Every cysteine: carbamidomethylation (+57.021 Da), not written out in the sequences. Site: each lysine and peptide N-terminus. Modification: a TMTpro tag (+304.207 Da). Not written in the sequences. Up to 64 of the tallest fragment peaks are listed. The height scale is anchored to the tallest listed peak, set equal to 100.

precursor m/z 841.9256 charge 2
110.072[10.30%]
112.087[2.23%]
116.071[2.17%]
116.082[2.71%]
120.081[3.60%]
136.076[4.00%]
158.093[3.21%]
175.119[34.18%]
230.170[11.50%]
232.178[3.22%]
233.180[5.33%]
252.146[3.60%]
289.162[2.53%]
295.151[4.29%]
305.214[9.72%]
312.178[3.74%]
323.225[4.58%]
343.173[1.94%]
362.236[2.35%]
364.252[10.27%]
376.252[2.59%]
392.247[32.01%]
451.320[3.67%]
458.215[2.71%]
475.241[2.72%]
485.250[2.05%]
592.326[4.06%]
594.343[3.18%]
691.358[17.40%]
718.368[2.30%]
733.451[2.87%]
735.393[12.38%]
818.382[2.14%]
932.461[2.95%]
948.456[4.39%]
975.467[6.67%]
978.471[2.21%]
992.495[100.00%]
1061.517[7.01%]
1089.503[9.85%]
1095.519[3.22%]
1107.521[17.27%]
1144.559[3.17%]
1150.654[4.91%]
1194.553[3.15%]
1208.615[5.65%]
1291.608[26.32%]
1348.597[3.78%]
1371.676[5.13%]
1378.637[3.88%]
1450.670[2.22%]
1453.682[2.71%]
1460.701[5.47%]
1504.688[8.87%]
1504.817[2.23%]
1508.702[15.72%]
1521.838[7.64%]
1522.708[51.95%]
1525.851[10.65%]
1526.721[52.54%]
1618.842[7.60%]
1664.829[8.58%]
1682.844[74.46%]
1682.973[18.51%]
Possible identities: {"SPSN[Deamidated]GAEFLYHR": "99%"}
Modifications: deamidation on N4
Elemental formula: C69[13C]7H112N18[15N]2O23
Calculated mass: 1681.8385 Da
Mass error: -1.1 ppm
Bond coverage: 9 of 11
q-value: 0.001
Protein: Receptor expression-enhancing protein (REEP5, A0A9F2WBB8)
Species: Python bivittatus
Observed mass: 1681.837 Da
Assigned peaks:
y1: 175.119
y2: 312.178
y3: 475.241
y5: 735.393
y8: 992.495
y9: 1107.521
y10: 1194.553
y11: 1291.608
b1: 392.247
b4: 691.358
b7: 948.456
b8: 1095.519
b9: 1208.615
b10: 1371.676
y1-NH3: 158.093
y2-NH3: 295.151
y3-NH3: 458.215
y5-NH3: 718.368
y8-NH3: 975.467
y9-H2O: 1089.503
a1: 364.252
precursor: 1682.844
Imm-H: 110.072
Imm-R-NH3: 112.087
Imm-F: 120.081
Imm-Y: 136.076
cleaved tag: 305.214

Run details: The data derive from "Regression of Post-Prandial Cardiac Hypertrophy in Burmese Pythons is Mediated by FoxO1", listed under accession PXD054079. In terms of species, the sample is from Python bivittatus. Conditions of this sample: material: heart ventricle tissue; mixed: pooled feeding timepoints (TMT multiplex). Enzyme used for proteolysis: trypsin. The experiment used Q Exactive HF-X as its mass spectrometer. Processing: isotope clusters collapsed and converted to charge 1; other peaks left as measured.